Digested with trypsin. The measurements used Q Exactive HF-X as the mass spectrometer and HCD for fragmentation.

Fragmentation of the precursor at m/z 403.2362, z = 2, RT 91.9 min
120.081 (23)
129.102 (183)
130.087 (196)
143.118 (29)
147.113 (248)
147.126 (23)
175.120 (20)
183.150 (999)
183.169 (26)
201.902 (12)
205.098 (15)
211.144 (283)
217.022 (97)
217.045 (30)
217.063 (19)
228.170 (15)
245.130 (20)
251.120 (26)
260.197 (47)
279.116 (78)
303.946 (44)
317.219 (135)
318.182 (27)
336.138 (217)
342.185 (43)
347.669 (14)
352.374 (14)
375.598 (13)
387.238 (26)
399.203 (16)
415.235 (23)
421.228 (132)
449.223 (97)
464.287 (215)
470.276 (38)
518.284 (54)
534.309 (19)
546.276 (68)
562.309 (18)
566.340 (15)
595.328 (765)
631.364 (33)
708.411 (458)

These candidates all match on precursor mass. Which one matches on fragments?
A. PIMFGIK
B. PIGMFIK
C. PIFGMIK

Best fit: A

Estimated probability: 0.99
Assignments:
120.081 imm F
129.102 y1-H2O
130.087 y1-NH3
147.113 y1
183.150 a2
205.098 int. FG
211.144 b2
245.130 int. IM
251.120 int. MF-CO
260.197 y2
279.116 int. MF
317.219 y3
318.182 int. FGI
336.138 int. MFG
342.185 b3
449.223 int. IMFG
464.287 y4
518.284 a5
546.276 b5
595.328 y5
708.411 y6